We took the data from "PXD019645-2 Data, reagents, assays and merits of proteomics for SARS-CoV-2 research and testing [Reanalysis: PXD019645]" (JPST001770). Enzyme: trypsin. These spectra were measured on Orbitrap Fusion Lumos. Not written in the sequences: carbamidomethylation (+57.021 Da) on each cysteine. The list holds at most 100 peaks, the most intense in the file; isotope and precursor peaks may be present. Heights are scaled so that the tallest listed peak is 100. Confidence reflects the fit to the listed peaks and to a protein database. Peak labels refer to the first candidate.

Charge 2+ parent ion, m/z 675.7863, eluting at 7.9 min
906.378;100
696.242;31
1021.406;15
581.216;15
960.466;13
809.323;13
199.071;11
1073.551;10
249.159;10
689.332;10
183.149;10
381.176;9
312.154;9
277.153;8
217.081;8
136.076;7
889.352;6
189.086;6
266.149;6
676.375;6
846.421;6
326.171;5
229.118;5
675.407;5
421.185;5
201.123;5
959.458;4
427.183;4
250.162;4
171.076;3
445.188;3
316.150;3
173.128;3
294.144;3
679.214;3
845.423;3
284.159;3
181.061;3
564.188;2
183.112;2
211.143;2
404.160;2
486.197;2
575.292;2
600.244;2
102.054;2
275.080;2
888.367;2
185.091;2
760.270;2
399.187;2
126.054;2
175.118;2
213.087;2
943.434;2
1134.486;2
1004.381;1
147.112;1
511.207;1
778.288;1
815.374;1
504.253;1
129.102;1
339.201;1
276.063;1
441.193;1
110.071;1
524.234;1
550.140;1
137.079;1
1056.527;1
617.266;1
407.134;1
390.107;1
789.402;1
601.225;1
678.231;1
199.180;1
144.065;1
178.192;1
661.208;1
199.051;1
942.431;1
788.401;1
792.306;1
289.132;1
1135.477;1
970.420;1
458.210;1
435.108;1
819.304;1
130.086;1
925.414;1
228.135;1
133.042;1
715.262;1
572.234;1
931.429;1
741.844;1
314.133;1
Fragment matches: y1 = 147.112; y3 = 421.185; y4 = 581.216; y5 = 696.242; y6 = 809.323; y7 = 906.378; y8 = 1021.406; y8++ = 511.207; y9 = 1134.486; b2 = 217.081; b4 = 445.188; y1-H2O = 129.102; y1-NH3 = 130.086; y2-H2O = 289.132; y3-NH3 = 404.160; y4-NH3 = 564.188; y5-H2O = 678.231; y5-NH3 = 679.214; y6-NH3 = 792.306; y7-H2O = 888.367; y7-NH3 = 889.352; y8-NH3 = 1004.381; b2-H2O = 199.071; b3-H2O = 312.154; b4-H2O = 427.183; b5-H2O = 524.234; a1 = 102.054; a2 = 189.086; internal SL-CO = 173.128; internal SL-H2O = 183.112; internal PI-CO = 183.149; internal DP-CO = 185.091; internal SL = 201.123; internal PI = 211.143; internal DP = 213.087; internal LD = 229.118; internal CN = 275.080; internal DC = 276.063; internal SLD = 316.150; internal LDP = 326.171; internal DCN = 390.107; internal CNC = 435.108; internal PIDC = 486.197; internal DCNC = 550.140; internal PIDCN = 600.244; internal PIDCNC = 760.270; immonium C(cam) = 133.042
Shortlist:
- ESLDPIDCNCK (0.99)
Modified residues: only the fixed ones | Elemental formula: C53H87N15O22S2 | Share of listed intensity explained: 67% | Cleavages seen: 8 of 10 | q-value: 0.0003 | Order taken from the database: E1-S2, N9-C10